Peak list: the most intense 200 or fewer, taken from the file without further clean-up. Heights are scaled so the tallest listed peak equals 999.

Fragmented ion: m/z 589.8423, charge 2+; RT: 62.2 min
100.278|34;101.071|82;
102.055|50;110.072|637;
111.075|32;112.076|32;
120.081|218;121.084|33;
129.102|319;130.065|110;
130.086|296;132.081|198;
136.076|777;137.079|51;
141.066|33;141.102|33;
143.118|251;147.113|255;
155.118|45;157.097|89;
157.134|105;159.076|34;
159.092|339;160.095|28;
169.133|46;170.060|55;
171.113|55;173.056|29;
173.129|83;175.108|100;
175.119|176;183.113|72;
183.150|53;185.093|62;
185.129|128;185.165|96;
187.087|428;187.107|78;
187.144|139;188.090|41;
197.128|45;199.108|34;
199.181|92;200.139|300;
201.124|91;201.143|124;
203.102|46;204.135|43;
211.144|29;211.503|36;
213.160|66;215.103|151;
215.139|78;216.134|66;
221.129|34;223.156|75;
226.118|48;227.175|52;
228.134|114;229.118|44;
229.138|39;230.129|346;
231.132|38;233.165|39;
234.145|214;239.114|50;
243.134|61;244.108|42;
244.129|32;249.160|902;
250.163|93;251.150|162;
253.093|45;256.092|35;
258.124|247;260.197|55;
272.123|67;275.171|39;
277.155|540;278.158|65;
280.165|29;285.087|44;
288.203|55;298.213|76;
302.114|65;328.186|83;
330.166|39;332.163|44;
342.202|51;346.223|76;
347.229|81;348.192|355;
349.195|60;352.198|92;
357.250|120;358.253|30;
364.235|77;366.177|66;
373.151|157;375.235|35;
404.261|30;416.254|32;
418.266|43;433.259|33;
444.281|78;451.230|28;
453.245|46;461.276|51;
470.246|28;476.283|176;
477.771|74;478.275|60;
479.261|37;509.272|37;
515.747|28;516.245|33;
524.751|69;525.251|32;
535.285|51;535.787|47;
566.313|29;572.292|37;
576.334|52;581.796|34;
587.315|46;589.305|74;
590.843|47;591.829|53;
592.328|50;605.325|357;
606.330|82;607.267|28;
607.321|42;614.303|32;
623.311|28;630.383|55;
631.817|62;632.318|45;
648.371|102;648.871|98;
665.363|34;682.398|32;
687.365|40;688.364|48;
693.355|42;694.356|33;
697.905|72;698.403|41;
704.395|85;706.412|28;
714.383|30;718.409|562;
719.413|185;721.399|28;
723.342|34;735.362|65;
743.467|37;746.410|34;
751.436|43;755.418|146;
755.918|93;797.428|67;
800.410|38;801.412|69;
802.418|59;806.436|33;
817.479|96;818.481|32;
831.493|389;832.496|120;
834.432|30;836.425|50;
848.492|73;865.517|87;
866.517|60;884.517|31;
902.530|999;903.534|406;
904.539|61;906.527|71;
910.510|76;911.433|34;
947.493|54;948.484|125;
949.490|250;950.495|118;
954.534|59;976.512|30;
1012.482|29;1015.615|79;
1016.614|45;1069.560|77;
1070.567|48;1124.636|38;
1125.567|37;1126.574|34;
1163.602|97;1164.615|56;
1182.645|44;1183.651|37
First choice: YLALLETLSR
Certainty: 0.99
Alternative assignments: none close
Modified residues: none
Calculated monoisotopic mass: 1177.6707 Da
Precursor mass error: -0.5 ppm
Share of listed intensity explained: 34%
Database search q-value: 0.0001
Protein match: Solute carrier family 12 member 9 (Slc12a9, Q99MR3)
Residues: 886-895
Organism: Mus musculus
Assignments: 102.055 -> imm. E | 136.076 -> imm. Y | 137.079 -> imm. Y iso1 | 175.119 -> y(1) | 249.160 -> a(2) | 250.163 -> a(2) iso1 | 277.155 -> b(2) | 278.158 -> b(2) iso1 | 298.213 -> int(LAL) | 348.192 -> b(3) | 349.195 -> b(3) iso1 | 375.235 -> y(3) | 416.254 -> y(7)^2+ | 461.276 -> b(4) | 476.283 -> y(4) | 587.315 -> y(5)-18 | 605.325 -> y(5) | 606.330 -> y(5) iso1 | 718.409 -> y(6) | 719.413 -> y(6) iso1 | 831.493 -> y(7) | 832.496 -> y(7) iso1 | 884.517 -> y(8)-18 | 902.530 -> y(8) | 903.534 -> y(8) iso1 | 904.539 -> y(8) iso2 | 1015.615 -> y(9) | 1016.614 -> y(9) iso1
Looks chimeric with: DGVYILDLAAK, charge 2, m/z 589.33; its peaks: 147.113 -> y(1) | 173.056 -> b(2) | 272.123 -> b(3) | 630.383 -> y(6) | 743.467 -> y(7) | 906.527 -> y(8)

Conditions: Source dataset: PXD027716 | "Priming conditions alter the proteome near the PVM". The sample is from Mus musculus. Digestion protease: trypsin. These are HCD spectra acquired on Q Exactive HF.